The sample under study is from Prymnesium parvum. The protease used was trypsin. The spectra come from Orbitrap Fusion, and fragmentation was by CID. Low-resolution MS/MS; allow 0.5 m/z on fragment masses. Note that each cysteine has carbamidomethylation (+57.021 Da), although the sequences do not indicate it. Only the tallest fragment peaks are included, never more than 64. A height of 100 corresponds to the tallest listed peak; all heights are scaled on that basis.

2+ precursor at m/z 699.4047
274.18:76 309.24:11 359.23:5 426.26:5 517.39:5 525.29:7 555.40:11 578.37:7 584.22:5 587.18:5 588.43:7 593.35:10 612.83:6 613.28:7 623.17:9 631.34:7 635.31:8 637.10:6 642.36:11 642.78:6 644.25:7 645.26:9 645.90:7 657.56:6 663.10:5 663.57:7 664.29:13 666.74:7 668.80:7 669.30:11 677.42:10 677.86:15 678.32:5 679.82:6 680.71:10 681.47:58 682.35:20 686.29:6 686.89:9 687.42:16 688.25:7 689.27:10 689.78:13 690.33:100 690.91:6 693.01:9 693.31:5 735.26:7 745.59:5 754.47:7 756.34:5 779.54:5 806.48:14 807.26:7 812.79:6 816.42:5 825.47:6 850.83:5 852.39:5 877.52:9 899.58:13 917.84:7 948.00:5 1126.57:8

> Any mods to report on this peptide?
The answer is no.

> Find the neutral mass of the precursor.
By the relation M = (m/z − 1.00728) × 2, M is 1396.795 Da.

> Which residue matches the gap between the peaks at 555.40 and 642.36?
Gap: 86.96 | Match: serine (S) | Residue mass: 87.03

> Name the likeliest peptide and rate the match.
LVQGTSIGSPVALR
Match confidence: 0.99

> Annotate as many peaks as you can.
y3 (359.23) | y5 (555.40) | y12++ (593.35) | y6 (642.36) | b7-H2O (681.47) | b7-H2O 13C (682.35) | precursor-H2O++ (690.33) | b8 (756.34) | b9-H2O (825.47) | y9 (899.58)